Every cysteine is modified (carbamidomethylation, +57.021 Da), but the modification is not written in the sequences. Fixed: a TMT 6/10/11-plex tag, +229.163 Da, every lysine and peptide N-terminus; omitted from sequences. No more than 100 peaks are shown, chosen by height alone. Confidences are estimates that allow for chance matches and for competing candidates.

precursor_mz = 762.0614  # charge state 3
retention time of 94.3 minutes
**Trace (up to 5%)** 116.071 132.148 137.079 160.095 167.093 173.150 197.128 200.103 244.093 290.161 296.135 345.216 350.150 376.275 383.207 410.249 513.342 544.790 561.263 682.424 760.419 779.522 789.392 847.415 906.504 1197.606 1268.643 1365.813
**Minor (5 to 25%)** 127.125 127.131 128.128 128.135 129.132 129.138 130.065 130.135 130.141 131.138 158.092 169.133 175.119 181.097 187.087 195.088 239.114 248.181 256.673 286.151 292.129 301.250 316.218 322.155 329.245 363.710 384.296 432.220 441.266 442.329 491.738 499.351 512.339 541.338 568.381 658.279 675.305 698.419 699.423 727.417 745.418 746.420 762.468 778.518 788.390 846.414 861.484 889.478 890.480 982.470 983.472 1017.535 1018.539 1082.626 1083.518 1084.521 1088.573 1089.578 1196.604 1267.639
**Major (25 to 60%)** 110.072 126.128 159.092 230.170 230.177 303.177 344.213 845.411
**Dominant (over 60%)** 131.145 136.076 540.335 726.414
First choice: NPVWYQALTHGLNEEQR
Certainty: very strong
Mods: only the fixed ones; Calculated mass: 2283.1599 Da; Backbone bonds with an ion: 16 of 16; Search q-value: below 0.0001; Organism: Homo sapiens; Residues whose order the peaks leave open: none
Explained peaks:
110.072,imm H
126.128,reporter ion
127.125,reporter ion
127.131,reporter ion
128.128,reporter ion
128.135,reporter ion
129.132,reporter ion
129.138,reporter ion
130.135,reporter ion
130.141,reporter ion
131.138,reporter ion
131.145,reporter ion
132.148,reporter ion M+1
136.076,imm Y
137.079,imm Y M+1
158.092,y1-NH3
159.092,imm W
160.095,imm W M+1
167.093,HG-CO internal
169.133,PV-CO internal
175.119,y1
195.088,HG internal
197.128,PV internal
200.103,QA internal
230.170,intact tag
239.114,TH internal
244.093,NE internal
286.151,y2-NH3
292.129,YQ internal
296.135,THG internal
303.177,y2
316.218,a1
322.155,WY-CO internal
344.213,b1
345.216,b1 M+1
350.150,WY internal
383.207,PVW internal
432.220,y3
441.266,b2
491.738,y8++
512.339,a3
513.342,a3 M+1
540.335,b3
541.338,b3 M+1
561.263,y4
658.279,y5-NH3
675.305,y5
698.419,a4
699.423,a4 M+1
726.414,b4
727.417,b4 M+1
788.390,y6
789.392,y6 M+1
845.411,y7
846.414,y7 M+1
847.415,y7 M+2
861.484,a5
889.478,b5
890.480,b5 M+1
982.470,y8
983.472,y8 M+1
1017.535,b6
1018.539,b6 M+1
1083.518,y9
1084.521,y9 M+1
1088.573,b7
1089.578,b7 M+1
1196.604,y10
1197.606,y10 M+1
1267.639,y11
1268.643,y11 M+1

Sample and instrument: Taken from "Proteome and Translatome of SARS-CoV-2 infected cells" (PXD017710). The sample comes from Homo sapiens. Sample conditions: run type: fraction series; material: cells; fraction: 6. The proteins had been digested by trypsin. Fragment spectra were generated by HCD and measured on Q Exactive HF.